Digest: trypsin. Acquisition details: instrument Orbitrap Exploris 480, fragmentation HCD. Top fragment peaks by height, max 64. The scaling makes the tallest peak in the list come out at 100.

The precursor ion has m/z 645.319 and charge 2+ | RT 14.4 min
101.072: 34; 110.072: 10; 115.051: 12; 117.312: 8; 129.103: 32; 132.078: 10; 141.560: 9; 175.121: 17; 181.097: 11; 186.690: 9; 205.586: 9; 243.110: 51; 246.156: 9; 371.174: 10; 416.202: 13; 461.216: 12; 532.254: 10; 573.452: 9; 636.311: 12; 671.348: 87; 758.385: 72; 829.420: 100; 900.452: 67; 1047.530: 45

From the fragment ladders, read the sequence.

For precursor m/z 645.319 and charge 2+: neutral mass 1288.623 Da.

With water plus a proton (19.018) as the starting point, the y ladder from the C-terminus reads:
y1 175.121: +156.103 = R
y2 246.156: +71.035 = A
y ion 671.348: +425.192 = an open gap
y ion 758.385: +87.037 = S
y ion 829.420: +71.035 = A
y ion 900.452: +71.032 = A
y ion 1047.530: +147.078 = F
End of the y ladder to MH+: 242.10 = a gap that could be N + Q

b ladder, read from the N-terminal end, beginning with a proton (1.007):
b ion 115.051: +114.044 = tentatively N, or G + G
b ion 243.110: +128.059 = Q
b ion 461.216: +218.106 = a gap that could be A + F
b ion 532.254: +71.038 = A

Together the steps give <gap 114.044>QFAAS<gap 425.192>AR, with each open stretch written as its mass.

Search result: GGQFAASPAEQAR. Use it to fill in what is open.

Gap 114.044 -> GG (114.043)
Gap 425.192 -> PAEQ (425.191)
Total: 1288.616 Da calculated, 1288.623 Da from the precursor.

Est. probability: 99%
Peaks accounted for: {"y8+": 829.420, "y6+": 671.348, "y7+": 758.385, "y9+": 900.452, "b3+": 243.110, "y10+": 1047.530, "imm. Q": 101.072, "y1+": 175.121, "b2+": 115.051, "b5+": 461.216, "p-H2O++": 636.311, "y7-NH3++": 371.174, "b6+": 532.254, "y2+": 246.156}